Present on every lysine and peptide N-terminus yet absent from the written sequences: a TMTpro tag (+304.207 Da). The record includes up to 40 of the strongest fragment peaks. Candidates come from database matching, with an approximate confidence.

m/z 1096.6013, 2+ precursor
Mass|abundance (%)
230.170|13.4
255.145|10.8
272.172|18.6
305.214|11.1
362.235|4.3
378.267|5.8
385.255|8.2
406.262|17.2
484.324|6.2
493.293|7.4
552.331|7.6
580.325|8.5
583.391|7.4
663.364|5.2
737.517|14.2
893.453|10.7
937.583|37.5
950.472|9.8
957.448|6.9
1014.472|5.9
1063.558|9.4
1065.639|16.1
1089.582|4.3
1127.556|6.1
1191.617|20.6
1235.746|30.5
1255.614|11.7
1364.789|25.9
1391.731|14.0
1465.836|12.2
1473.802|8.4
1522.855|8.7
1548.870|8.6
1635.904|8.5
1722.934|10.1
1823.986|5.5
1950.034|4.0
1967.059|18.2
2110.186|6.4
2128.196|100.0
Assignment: TSSM(ox)TEGLQPASVVVLPR (confidence 99%)
Calculated monoisotopic mass: 2191.1843 Da
Precursor error: +1.7 ppm
Share of listed intensity explained: 63%
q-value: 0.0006
From protein: D-glutamate cyclase, mitochondrial (Dglucy, Q8BH86)
Residues: 27-44
Termini: one end was not made by the enzyme
Residues the ladder does not order: P10-V13, P17-R18
Annotation:
mz,ion
255.15,y2-17
272.17,y2
305.21,cleaved tag
378.27,a1
385.26,y3
406.26,b1
484.32,y4
493.29,b2
552.33,a3
580.33,b3
583.39,y5
663.36,b4-64
893.45,b6-64
937.58,y9
950.47,b7-64
957.45,b6
1014.47,b7
1063.56,b8-64
1065.64,y10
1127.56,b8
1191.62,b9-64
1235.75,y12
1255.61,b9
1364.79,y13
1465.84,y14
1548.87,y15-64
1635.90,y16-64
1722.93,y17-64

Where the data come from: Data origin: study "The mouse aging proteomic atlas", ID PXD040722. The sample analysed here came from Mus musculus. The sample: strain: C57BL/6J; genotype: wild type; mixed in run: ages 6, 15, 24 and 30 months. enzyme=trypsin. These spectra were measured on Orbitrap Fusion Lumos.